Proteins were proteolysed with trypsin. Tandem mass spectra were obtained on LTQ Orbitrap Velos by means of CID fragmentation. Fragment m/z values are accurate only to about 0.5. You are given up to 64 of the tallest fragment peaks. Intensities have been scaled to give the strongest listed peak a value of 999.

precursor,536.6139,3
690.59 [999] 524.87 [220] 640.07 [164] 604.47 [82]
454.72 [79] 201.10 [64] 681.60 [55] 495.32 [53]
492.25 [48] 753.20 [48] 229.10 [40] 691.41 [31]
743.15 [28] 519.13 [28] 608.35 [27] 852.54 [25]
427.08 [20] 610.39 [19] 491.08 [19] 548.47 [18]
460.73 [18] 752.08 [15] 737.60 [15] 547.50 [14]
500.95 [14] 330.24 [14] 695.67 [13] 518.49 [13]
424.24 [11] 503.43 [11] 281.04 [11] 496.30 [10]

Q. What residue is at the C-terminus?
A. Residue: lysine (K).

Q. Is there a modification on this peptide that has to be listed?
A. No, nothing to report.

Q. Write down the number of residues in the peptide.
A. Its length is 14 residues.

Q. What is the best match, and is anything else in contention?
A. {"DLTANLKDELANYK": 0.99}

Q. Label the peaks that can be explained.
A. 690.59 y12^2+ | 640.07 y11^2+ | 604.47 y10^2+ | 681.60 y12-H2O^2+ | 495.32 y4 | 229.10 b2 | 608.35 y5 | 852.54 y7 | 496.30 y4 isotope

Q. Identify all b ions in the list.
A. b2.

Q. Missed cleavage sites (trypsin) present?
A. Missed cleavage count: 1; located after K7.

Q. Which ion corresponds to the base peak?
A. That peak, m/z 690.59, is y12^2+: the last 12 residues (TANLKDELANYK), charge 2+.